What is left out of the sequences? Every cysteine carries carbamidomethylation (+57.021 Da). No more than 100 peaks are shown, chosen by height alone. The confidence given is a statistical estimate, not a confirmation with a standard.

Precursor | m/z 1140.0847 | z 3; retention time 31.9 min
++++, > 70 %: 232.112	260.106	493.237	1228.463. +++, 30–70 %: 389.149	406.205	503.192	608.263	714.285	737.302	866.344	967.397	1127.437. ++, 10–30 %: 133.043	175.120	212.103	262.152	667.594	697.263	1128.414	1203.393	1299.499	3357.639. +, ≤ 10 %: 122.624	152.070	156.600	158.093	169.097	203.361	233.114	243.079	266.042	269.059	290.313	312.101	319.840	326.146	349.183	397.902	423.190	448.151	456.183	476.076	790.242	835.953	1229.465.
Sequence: CVENPDPTCNENNGGCDADATCTEEDSGSSR
Probability: 98%
Other contenders: none
Mods: only the fixed ones
Mass error: -1.0 ppm
Backbone bonds with an ion: 13 of 30
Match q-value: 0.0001
Organism: Plasmodium falciparum
Residues whose order the peaks leave open: C1-V2, P5-T21
Fragment annotation:
- y5, 493.237
- a2, 232.112
- b2, 260.106
- b4, 503.192
- y4, 406.205
- y10, 1127.437
- y9, 967.397
- y6, 608.263
- y8, 866.344
- b3, 389.149
- y7, 737.302
- y2, 262.152
- b6-18, 697.263
- int. NP, 212.103
- a1, 133.043
- y1, 175.120
- y3, 349.183
- int. DATC, 448.151
- y1-17, 158.093
- a2 M+1, 233.114

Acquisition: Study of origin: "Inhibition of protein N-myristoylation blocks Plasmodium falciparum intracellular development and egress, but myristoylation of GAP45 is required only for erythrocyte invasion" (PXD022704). This sample is of Plasmodium falciparum 3D7 origin. Sample conditions: strain: 3D7; material: schizont-stage parasites (saponin-lysed infected erythrocytes); treatment: vehicle (DMSO); time: 11 hours labelling, 34 to 45 hours post-invasion; medium: RPMI 1640 with Albumax II; extract: YnMyr-labelled proteins, neutravidin enriched. Cleaved with trypsin. The measurements were made on Q Exactive.